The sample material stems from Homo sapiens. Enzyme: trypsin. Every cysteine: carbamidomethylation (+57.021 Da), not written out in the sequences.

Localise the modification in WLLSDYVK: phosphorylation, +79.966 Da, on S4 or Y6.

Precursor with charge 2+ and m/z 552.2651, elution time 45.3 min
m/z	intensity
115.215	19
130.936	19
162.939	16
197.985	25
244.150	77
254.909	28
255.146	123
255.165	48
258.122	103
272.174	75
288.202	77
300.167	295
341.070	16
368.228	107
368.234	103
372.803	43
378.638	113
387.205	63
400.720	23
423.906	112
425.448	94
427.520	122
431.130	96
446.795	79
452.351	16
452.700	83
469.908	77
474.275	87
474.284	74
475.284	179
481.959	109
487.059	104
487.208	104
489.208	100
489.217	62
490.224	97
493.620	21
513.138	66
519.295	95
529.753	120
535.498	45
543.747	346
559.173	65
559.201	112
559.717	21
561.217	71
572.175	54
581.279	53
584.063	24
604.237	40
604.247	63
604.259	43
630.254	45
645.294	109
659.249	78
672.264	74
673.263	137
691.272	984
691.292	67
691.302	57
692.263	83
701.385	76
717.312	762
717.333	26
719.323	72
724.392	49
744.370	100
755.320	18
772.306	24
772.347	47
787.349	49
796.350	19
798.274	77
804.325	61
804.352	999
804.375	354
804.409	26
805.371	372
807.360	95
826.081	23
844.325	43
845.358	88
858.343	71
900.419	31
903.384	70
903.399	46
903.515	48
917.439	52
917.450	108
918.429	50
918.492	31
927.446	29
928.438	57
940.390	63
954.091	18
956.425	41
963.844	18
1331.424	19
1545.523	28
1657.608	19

It is on Y6, making the peptide WLLSDY[Phospho]VK. The evidence from y3 at 489.208 and y4 at 604.237 fits Y6 and not S4.

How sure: 99%
Labelled peaks:
a2: 272.174
b2: 300.167
y3: 489.208
prec-NH3 2+: 543.747
y4: 604.237
y5-H2O: 673.263
y5: 691.272
y6: 804.352
b6: 858.343
y7-NH3: 900.419
y7: 917.439